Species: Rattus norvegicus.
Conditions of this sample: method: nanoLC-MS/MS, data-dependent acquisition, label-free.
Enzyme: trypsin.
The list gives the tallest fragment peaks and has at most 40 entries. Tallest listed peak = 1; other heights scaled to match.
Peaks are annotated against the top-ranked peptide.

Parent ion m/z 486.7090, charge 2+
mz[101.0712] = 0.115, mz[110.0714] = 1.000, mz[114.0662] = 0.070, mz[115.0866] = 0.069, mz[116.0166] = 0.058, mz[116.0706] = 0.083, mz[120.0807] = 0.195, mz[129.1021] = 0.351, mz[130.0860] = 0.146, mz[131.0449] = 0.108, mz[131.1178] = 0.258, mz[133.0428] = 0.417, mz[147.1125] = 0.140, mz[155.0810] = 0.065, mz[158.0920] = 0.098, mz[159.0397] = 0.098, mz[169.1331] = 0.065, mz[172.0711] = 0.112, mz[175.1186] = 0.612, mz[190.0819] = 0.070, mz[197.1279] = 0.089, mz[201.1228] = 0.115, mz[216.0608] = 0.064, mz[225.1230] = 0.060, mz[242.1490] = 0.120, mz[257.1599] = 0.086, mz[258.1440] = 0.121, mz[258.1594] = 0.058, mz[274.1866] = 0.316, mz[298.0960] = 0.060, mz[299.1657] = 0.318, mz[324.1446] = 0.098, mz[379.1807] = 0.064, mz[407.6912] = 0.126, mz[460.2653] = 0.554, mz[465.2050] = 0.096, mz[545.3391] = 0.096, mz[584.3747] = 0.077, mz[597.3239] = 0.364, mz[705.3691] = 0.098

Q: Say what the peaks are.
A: 110.0714 [immonium H] | 131.0449 [a1+] | 133.0428 [immonium C(cam)] | 158.0920 [y1-NH3+] | 159.0397 [b1+] | 175.1186 [y1+] | 216.0608 [b2+] | 257.1599 [y2-NH3+] | 274.1866 [y2+] | 298.0960 [int. C[Carbamidomethyl]H] | 299.1657 [y4++] | 324.1446 [int. HW] | 379.1807 [y5++] | 407.6912 [y6++] | 460.2653 [y3+] | 597.3239 [y4+]

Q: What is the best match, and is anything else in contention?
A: [Carbamyl]-DGC[Carbamidomethyl]HWVR, 0.90

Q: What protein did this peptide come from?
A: Pro-epidermal growth factor (Egf, P07522), residues 967 to 973.